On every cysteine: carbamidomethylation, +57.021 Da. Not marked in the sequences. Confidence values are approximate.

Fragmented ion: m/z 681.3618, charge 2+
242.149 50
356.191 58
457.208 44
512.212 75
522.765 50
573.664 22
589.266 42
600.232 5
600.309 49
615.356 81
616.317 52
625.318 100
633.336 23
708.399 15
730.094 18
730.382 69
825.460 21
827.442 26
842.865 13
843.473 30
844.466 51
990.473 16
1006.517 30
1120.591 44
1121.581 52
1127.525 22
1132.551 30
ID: LQNYIDVLNNR
Estimated confidence: confident, 99%
Next best: none close
Precursor mass error: -0.6 ppm
Matched intensity: 31%
Residues whose order the peaks leave open: L1-Q2, V7-R11
Explained peaks: y5 = 615.36, y6 = 730.38, y7 = 843.47, y8 = 1006.52, b2 = 242.15, b3 = 356.19, y7-18 = 825.46

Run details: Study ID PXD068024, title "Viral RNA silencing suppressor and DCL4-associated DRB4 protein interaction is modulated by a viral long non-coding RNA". Species sampled: Nicotiana benthamiana. Agroinfiltrated leaves; biotin 200 µM for 6 h; RIPA lysis, desalting, streptavidin bead enrichment, on-bead trypsin digestion; nanoElute 2 with timsTOF Pro 2, DDA. Anti-Flag immunoprecipitation runs on Q Exactive Plus. Experimental condition: material: leaf; treatment: TurboID-EYFP-p14 (bait); extract: streptavidin enrichment of biotinylated proteins; dose: 200 µM biotin; time: 40 h post-infiltration plus 6 h biotin; method: timsTOF Pro 2, DDA. Enzyme used for proteolysis: trypsin.